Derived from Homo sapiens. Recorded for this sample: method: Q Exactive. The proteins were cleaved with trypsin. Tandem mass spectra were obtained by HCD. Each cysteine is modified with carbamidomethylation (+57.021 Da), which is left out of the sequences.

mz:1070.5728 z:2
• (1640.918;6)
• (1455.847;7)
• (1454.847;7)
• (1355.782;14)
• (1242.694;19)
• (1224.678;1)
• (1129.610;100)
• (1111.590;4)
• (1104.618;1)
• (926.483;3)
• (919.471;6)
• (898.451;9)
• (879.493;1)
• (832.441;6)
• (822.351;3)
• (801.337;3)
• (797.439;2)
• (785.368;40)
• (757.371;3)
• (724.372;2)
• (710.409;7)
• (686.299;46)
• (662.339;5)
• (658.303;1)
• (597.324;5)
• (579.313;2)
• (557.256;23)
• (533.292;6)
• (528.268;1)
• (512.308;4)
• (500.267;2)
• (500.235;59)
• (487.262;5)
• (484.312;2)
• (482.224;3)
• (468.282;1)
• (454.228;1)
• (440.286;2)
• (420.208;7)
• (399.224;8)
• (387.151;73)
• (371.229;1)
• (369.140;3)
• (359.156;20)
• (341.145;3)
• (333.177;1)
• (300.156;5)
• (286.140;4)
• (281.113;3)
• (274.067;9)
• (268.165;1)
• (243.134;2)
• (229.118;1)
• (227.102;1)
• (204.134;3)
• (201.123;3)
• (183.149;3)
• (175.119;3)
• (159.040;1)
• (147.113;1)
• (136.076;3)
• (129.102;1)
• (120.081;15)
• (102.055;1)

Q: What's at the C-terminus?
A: Lysine [K].

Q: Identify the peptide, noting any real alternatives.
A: {"[Carbamyl]-DDIIGEVLIPLSGIELSEGK": "secure, 99%"}

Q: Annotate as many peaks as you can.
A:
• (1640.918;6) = y16
• (1455.847;7) = y14 13C
• (1454.847;7) = y14
• (1355.782;14) = y13
• (1242.694;19) = y12
• (1224.678;1) = y12-H2O
• (1129.610;100) = y11
• (1111.590;4) = y11-H2O
• (1104.618;1) = unassigned
• (926.483;3) = unassigned
• (919.471;6) = y9
• (898.451;9) = b8
• (879.493;1) = unassigned
• (832.441;6) = y8
• (822.351;3) = unassigned
• (801.337;3) = unassigned
• (797.439;2) = unassigned
• (785.368;40) = b7
• (757.371;3) = a7
• (724.372;2) = unassigned
• (710.409;7) = unassigned
• (686.299;46) = b6
• (662.339;5) = y6
• (658.303;1) = a6
• (597.324;5) = internal PLSGIE
• (579.313;2) = unassigned
• (557.256;23) = b5
• (533.292;6) = y5
• (528.268;1) = unassigned
• (512.308;4) = unassigned
• (500.267;2) = unassigned
• (500.235;59) = b4
• (487.262;5) = unassigned
• (484.312;2) = unassigned
• (482.224;3) = b4-H2O
• (468.282;1) = internal PLSGI
• (454.228;1) = unassigned
• (440.286;2) = unassigned
• (420.208;7) = y4
• (399.224;8) = internal DIIG
• (387.151;73) = b3
• (371.229;1) = internal LSGI
• (369.140;3) = b3-H2O
• (359.156;20) = a3
• (341.145;3) = unassigned
• (333.177;1) = y3
• (300.156;5) = internal IGE
• (286.140;4) = internal GEV
• (281.113;3) = unassigned
• (274.067;9) = b2
• (268.165;1) = unassigned
• (243.134;2) = internal IE
• (229.118;1) = internal DI
• (227.102;1) = unassigned
• (204.134;3) = y2
• (201.123;3) = internal LS
• (183.149;3) = unassigned
• (175.119;3) = unassigned
• (159.040;1) = b1
• (147.113;1) = y1
• (136.076;3) = unassigned
• (129.102;1) = y1-H2O
• (120.081;15) = unassigned
• (102.055;1) = immonium E

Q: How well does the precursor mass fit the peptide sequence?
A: The calculated m/z comes out at 1070.5728, for an error of 0.0 ppm.

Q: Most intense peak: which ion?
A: m/z 1129.610 corresponds to y11, i.e. the last 11 residues (PLSGIELSEGK), charge 1+.

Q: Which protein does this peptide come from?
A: Synaptotagmin-4 (SYT4, Q9H2B2), residues 251 to 270.